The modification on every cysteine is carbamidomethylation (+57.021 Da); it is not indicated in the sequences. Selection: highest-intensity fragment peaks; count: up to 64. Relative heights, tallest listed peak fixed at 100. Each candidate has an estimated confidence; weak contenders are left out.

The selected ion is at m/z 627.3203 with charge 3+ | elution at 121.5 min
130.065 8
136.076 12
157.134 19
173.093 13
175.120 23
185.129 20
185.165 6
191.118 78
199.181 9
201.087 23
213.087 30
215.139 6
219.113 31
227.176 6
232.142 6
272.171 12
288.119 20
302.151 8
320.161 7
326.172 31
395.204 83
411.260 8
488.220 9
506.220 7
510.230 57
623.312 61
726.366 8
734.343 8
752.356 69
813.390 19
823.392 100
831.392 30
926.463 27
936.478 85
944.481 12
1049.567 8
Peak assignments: Imm-Y (136.076); int. LA-CO (157.134); int. TA (173.093); y1 (175.120); int. LA (185.129); a2 (191.118); int. LI-CO (199.181); int. AE (201.087); int. DP (213.087); b2 (219.113); int. LI (227.176); y2 (232.142); int. TAD (288.119); b3-H2O (302.151); b3 (320.161); int. PDL (326.172); y3 (395.204); b5-H2O (488.220); b5 (506.220); y4 (510.230); y5 (623.312); y6-H2O (734.343); y6 (752.356); b8-H2O (813.390); y7 (823.392); b8 (831.392); b9-H2O (926.463); y8 (936.478); b9 (944.481); y9 (1049.567)
Putative IDs:
1. AFTADPDLILAELDYGR (almost certain, 99%)
Modified residues: none
Molecular formula: C85H130N20O28
Monoisotopic mass: 1878.9363 Da
Mass error: +1.4 ppm
Intensity explained: 95%
Observed mass: 1878.939 Da
Residues the ladder does not order: A1-F2, A4-D5, P6-L8

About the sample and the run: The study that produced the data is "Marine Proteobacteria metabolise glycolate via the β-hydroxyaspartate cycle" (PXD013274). Species sampled: Paracoccus denitrificans PD1222. The sample: strain: PD1222; material: cells; time: mid-exponential phase; extract: SDS lysate, tryptic peptides (SP3). Proteins were subjected to digestion with trypsin. The data come from Q Exactive.